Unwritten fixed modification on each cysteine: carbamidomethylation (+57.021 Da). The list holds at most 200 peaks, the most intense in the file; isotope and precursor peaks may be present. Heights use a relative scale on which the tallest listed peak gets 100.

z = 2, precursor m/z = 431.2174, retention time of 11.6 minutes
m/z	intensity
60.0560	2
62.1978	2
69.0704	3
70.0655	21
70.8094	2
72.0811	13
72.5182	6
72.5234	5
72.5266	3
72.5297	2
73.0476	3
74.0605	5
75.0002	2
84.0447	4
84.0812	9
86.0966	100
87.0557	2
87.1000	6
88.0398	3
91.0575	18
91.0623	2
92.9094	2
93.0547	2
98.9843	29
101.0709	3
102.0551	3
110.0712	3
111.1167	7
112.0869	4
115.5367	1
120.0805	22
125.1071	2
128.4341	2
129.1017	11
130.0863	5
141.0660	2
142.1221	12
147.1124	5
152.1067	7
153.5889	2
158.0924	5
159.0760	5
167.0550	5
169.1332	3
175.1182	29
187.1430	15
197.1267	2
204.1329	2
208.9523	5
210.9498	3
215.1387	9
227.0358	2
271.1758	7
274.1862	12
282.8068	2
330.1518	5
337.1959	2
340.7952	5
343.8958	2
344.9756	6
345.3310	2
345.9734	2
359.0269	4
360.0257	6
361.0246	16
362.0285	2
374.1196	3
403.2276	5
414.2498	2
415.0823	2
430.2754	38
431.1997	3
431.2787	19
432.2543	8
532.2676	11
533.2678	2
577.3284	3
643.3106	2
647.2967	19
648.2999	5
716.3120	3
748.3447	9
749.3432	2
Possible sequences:
* LTDEEVR - 0.99
Mods: none | Calculated mass: 860.4240 Da | Error: -4.3 ppm | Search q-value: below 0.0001 | Source protein: Nicotinate phosphoribosyltransferase (pncB, A0A0K2GH92) | Protein's organism: Nitrospira moscoviensis | Measured neutral mass: 860.420 Da | Residues the ladder does not order: none
Assigned peaks: 175.1182 is y1; 274.1862 is y2; 403.2276 is y3; 532.2676 is y4; 647.2967 is y5; 748.3447 is y6; 215.1387 is b2; 158.0924 is y1-NH3; 197.1267 is b2-H2O; 187.1430 is a2; 374.1196 is internal DEE; 72.0811 is imm. V; 74.0605 is imm. T; 84.0447 is imm. E-H2O; 86.0966 is imm. L/I; 88.0398 is imm. D; 102.0551 is imm. E; 112.0869 is imm. R-NH3; 87.1000 is imm. L/I isotope; 533.2678 is y4 isotope; 648.2999 is y5 isotope; 749.3432 is y6 isotope

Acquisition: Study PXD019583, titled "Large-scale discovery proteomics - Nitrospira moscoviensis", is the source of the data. The analysed material came from Nitrospira moscoviensis. Recorded for this sample: run type: fraction series; strain: M-1; genome: NZ_CP011801.1; material: cells; medium: NOB mineral salts medium with nitrite; setting: membrane bioreactor, steady state; extract: soluble protein fraction, high pH reversed-phase fractionated; fraction: high pH fraction 8. The digestion used trypsin. Which instrument? Q Exactive.